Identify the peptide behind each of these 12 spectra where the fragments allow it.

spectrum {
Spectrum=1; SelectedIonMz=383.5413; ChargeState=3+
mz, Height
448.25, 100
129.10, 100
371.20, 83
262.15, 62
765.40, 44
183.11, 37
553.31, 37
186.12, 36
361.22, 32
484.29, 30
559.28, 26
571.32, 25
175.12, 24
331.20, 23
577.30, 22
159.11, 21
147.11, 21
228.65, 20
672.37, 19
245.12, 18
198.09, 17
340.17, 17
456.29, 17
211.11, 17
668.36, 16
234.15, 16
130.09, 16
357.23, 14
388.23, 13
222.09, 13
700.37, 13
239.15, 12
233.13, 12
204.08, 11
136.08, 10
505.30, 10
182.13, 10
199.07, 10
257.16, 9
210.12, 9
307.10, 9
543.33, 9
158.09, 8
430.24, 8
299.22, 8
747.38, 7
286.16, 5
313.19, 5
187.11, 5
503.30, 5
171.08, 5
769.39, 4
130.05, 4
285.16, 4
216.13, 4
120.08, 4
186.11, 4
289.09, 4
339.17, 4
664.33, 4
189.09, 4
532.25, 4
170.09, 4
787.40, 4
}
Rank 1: no peptide assigned
Observed mass: 1147.602 Da

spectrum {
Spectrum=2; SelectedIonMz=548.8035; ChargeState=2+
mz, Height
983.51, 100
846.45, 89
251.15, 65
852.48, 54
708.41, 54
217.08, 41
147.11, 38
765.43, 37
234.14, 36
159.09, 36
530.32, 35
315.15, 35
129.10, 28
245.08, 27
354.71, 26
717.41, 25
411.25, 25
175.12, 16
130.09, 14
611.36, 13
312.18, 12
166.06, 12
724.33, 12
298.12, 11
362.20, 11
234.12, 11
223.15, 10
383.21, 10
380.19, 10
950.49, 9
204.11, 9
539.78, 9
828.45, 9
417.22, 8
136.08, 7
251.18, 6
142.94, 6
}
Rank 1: LHEGDATLLK - 90%
Monoisotopic mass: 1095.5924 Da; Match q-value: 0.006; Observed mass: 1095.592 Da
Labelled peaks:
- y1, 147.11
- y7, 717.41
- y8, 846.45
- y9, 983.51
- b2, 251.15
- b3, 380.19
- b7, 724.33
- b9, 950.49
- y1-H2O, 129.10
- y1-NH3, 130.09
- y8-H2O, 828.45
- a2, 223.15

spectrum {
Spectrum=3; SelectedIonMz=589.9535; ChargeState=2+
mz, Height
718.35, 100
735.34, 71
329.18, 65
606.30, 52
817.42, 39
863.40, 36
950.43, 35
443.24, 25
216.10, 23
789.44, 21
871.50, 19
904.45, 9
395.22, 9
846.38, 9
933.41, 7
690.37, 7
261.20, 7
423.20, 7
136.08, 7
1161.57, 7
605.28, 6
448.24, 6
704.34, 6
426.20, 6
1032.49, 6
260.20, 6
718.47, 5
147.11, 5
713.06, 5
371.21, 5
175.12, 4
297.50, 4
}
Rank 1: unassigned
Observed mass: 1177.892 Da

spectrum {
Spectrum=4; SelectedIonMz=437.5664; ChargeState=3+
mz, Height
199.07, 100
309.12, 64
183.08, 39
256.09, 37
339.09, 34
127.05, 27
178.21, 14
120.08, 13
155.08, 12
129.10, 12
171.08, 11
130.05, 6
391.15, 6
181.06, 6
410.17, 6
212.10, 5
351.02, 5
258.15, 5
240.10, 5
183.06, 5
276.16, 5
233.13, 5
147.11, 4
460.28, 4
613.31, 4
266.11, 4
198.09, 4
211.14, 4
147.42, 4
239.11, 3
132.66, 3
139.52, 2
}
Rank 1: not identified
Observed mass: 1309.677 Da

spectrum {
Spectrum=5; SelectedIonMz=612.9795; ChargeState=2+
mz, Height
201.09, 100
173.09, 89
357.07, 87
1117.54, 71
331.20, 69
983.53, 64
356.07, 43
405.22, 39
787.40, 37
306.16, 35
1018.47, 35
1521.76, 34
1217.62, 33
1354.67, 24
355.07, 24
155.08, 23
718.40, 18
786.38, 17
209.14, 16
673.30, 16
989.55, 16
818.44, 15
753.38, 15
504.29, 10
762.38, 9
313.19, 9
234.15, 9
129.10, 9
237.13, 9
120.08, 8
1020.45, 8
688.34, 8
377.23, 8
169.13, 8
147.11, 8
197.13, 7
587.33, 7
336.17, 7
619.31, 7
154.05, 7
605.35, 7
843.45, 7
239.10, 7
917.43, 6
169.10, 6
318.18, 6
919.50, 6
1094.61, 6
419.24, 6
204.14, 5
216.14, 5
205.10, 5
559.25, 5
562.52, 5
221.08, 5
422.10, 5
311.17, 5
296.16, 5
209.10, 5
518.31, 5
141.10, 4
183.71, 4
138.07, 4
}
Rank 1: no peptide assigned
Observed mass: 1223.944 Da

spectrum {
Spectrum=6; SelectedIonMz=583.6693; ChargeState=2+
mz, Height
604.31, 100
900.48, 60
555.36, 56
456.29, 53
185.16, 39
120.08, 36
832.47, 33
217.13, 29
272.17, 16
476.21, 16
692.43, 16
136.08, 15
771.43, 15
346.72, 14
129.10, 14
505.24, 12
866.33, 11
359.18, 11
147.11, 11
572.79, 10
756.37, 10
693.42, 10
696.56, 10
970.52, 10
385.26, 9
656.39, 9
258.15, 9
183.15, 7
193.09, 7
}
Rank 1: unassigned
Observed mass: 1165.324 Da

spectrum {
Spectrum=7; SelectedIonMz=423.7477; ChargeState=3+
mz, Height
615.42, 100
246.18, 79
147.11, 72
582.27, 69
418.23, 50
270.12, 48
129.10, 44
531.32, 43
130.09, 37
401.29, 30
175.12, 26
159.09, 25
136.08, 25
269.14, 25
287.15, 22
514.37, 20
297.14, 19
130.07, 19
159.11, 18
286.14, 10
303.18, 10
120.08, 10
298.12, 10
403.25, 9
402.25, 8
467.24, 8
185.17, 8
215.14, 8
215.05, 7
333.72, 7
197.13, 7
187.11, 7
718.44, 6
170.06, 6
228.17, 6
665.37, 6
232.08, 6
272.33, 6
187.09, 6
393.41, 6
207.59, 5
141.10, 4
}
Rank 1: no reliable match
Observed mass: 1268.221 Da

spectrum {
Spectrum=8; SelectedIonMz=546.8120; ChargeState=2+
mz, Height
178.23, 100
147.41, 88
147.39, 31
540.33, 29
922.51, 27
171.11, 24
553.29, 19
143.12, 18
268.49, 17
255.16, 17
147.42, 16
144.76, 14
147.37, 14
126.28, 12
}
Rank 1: GIVNRPPPDK - 55%
Observed mass: 1091.609 Da
Labelled peaks:
- y5, 553.29
- y8, 922.51
- b2, 171.11
- b5, 540.33
- a2, 143.12

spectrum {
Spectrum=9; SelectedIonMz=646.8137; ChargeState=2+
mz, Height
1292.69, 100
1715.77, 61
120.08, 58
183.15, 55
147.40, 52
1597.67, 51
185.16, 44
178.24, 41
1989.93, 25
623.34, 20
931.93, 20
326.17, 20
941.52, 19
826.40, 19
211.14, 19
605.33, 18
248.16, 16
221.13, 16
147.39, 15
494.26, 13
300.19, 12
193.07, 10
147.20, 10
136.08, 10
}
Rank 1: unidentified
Observed mass: 1291.613 Da

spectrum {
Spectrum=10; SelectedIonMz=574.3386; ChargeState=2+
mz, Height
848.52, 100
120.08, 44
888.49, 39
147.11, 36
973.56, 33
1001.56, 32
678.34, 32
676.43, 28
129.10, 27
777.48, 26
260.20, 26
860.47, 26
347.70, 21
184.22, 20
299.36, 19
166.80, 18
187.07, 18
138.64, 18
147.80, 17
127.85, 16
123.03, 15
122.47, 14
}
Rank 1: unknown
Observed mass: 1146.663 Da

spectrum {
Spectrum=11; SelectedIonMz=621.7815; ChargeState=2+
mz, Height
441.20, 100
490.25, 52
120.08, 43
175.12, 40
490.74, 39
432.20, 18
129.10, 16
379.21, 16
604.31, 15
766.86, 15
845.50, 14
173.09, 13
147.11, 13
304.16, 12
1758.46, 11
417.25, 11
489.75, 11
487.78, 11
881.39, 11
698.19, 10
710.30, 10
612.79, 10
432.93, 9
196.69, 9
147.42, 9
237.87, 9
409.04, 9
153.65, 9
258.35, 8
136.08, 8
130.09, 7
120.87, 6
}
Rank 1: unidentified
Observed mass: 1241.548 Da

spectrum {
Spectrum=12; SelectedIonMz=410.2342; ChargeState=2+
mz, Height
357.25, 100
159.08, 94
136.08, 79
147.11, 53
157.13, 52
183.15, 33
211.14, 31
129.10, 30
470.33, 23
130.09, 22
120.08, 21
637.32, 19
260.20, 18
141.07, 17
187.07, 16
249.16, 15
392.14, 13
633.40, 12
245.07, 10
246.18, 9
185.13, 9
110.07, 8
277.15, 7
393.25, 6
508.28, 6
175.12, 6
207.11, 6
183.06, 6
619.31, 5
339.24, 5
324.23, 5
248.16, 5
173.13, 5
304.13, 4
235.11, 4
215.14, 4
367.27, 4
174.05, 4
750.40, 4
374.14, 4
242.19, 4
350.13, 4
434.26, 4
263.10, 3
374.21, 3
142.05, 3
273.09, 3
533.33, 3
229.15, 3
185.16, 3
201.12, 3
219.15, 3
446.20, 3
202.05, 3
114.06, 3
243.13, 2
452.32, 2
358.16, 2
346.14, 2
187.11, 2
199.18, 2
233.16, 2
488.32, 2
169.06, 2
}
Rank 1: DAYLPLK - 80%
Observed mass: 818.454 Da
Labelled peaks:
- y1, 147.11
- y2, 260.20
- y3, 357.25
- y4, 470.33
- y5, 633.40
- b2, 187.07
- b3, 350.13
- y1-H2O, 129.10
- y1-NH3, 130.09
- y2-H2O, 242.19
- y3-H2O, 339.24
- y4-H2O, 452.32
- b2-H2O, 169.06
- a2, 159.08
- LP-CO internal, 183.15
- AY-CO internal, 207.11
- LP internal, 211.14
- AY internal, 235.11
- YL-CO internal, 249.16
- YL internal, 277.15
- LPL internal, 324.23
- YLP internal, 374.21
- Y immonium, 136.08

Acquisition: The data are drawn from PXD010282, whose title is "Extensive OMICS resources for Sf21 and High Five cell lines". Species listed for the study: Spodoptera frugiperda and Trichoplusia ni. Digested with trypsin. Fragments with a clear isotope pattern were recalculated as singly charged ions.